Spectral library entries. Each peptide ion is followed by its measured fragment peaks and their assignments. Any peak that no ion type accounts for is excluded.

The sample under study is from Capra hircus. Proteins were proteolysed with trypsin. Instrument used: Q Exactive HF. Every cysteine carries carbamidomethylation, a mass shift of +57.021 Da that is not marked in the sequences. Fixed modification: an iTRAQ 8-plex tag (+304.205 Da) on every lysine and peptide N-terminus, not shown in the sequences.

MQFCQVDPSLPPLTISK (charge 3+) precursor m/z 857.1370
m/z 436.252 y 54 ion b1
m/z 451.317 y 23 ion y1
m/z 530.337 y 100 ion y7++
m/z 538.352 y 58 ion y2
m/z 564.307 y 39 ion b2
m/z 683.383 y 24 ion a3
m/z 711.386 y 41 ion b3
m/z 752.479 y 46 ion y4
m/z 962.625 y 39 ion y6
m/z 999.468 y 51 ion b5
m/z 1059.675 y 39 ion y7
m/z 1213.568 y 45 ion b7
Posterior probability: 99%

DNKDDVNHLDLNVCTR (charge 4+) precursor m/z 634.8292
m/z 110.071 y 100 ion Imm-H
m/z 112.087 y 4 ion Imm-R-NH3
m/z 133.043 y 5 ion Imm-C(cam)
m/z 175.119 y 14 ion y1
m/z 276.168 y 4 ion y2
m/z 343.164 y 5 ion int(DLN)
m/z 419.174 y 4 ion y3-NH3
m/z 420.236 y 18 ion b1
m/z 436.199 y 5 ion y3
m/z 516.270 y 4 ion b8+++
m/z 535.269 y 5 ion y4
m/z 541.302 y 8 ion b4++
m/z 592.311 y 5 ion b10+++
m/z 592.642 y 7 ion b10+++ isotope
m/z 598.819 y 48 ion b5++
m/z 648.358 y 8 ion b6++
m/z 649.312 y 10 ion y5
m/z 705.373 y 28 ion b7++
m/z 762.393 y 22 ion y6
m/z 877.422 y 31 ion y7
m/z 879.442 y 4 ion b10-NH3++
m/z 990.511 y 16 ion y8
Posterior probability: 99%